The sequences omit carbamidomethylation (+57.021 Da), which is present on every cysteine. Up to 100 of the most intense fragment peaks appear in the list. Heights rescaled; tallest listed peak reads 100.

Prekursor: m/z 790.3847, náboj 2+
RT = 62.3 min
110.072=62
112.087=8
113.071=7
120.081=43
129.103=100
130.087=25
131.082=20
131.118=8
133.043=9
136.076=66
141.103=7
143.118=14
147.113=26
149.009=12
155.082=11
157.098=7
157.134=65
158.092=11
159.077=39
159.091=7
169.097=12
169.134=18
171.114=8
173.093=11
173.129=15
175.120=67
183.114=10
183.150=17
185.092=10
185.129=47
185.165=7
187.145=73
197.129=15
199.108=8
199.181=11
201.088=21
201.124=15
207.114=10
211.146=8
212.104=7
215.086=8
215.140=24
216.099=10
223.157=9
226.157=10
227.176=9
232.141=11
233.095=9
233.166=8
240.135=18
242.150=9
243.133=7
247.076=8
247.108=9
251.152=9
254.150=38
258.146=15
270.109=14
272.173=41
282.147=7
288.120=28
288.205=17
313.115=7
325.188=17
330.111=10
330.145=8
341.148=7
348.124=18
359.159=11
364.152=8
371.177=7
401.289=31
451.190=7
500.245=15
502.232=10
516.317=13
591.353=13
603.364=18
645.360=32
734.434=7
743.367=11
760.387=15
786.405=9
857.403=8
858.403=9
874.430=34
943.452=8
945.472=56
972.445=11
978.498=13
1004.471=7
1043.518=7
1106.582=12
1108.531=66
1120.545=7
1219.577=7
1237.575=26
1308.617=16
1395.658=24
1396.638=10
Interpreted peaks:
| m/z | ion |
|---|---|
| 175.120 | y1 |
| 288.205 | y2 |
| 401.289 | y3 |
| 516.317 | y4 |
| 645.360 | y5 |
| 760.387 | y6 |
| 874.430 | y7 |
| 945.472 | y8 |
| 1108.531 | y9 |
| 1237.575 | y10 |
| 1308.617 | y11 |
| 1395.658 | y12 |
| 185.129 | b2 |
| 158.092 | y1-17 |
| 743.367 | y6-17 |
| 857.403 | y7-17 |
| 1219.577 | y10-18 |
| 254.150 | b3-18 |
| 325.188 | b4-18 |
| 157.134 | a2 |
| 270.109 | internal SAE-18 |
| 288.120 | internal SAE |
| 364.152 | internal AEY |
| 112.087 | immonium R-17 |
| 136.076 | immonium Y |
| 858.403 | y7-17 iso1 |
Match: ALSAEYANDEDIIR
Probability correct: 0.99
Modifications: none
Chemical formula: C67H106N18O26
Theoretical neutral mass: 1578.7526 Da
Mass error: +1.4 ppm
Intensity explained: 40%
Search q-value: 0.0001
Organism: Kuenenia stuttgartiensis
Measured neutral mass: 1578.755 Da
Residues the ladder does not order: A1-L2

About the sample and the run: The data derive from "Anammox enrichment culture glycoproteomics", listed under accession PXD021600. Species listed for the study: Candidatus Kuenenia stuttgartensis and Candidatus Brocadia sapporoensis. Sample details: material: enrichment culture biomass. Protease used: trypsin. Mass spectrometer Q Exactive, fragmentation HCD.